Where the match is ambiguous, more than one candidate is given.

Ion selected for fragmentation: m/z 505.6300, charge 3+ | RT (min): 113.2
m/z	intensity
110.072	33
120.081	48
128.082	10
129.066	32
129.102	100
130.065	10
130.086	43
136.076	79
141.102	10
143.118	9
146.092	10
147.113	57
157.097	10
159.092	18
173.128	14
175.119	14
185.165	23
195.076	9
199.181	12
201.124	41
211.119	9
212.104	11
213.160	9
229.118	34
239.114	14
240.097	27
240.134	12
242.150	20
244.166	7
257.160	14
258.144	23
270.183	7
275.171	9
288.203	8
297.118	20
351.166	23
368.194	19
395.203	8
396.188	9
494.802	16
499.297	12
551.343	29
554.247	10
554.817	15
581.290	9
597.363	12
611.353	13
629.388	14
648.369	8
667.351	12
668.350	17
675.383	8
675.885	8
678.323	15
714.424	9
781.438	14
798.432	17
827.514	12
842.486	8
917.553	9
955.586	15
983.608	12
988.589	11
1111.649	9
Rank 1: QQGVLALRPYLQK picked at isotope +1
Estimated confidence: probable
Residues whose order the peaks leave open: G3-V4, L7-R8, P9-L11
Marked peaks: 129.102 [y1-H2O], 130.086 [y1-NH3], 136.076 [imm. Y], 147.113 [y1], 239.114 [b2-H2O], 240.097 [b2-NH3], 257.160 [y2-H2O], 258.144 [y2-NH3], 270.183 [internal GVL], 275.171 [y2], 297.118 [b3-NH3], 395.203 [b4-H2O], 396.188 [b4-NH3], 494.802 [y8²⁺], 499.297 [parent-H2O³⁺], 551.343 [y9²⁺], 554.817 [b10-H2O²⁺], 611.353 [b11-H2O²⁺], 629.388 [y11²⁺], 648.369 [y5], 675.383 [b12-H2O²⁺], 675.885 [b12-NH3²⁺], 917.553 [y7], 988.589 [y8]

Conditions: Origin (species): Homo sapiens. Recorded for this sample: strain: OVISE; material: cultured cells; genotype: ARID1A mutant with tet-inducible wild-type ARID1A; treatment: vehicle (DMSO); time: 96 h; medium: RPMI 1640 with 10% fetal calf serum. The digesting enzyme was trypsin. Fragmentation method: HCD.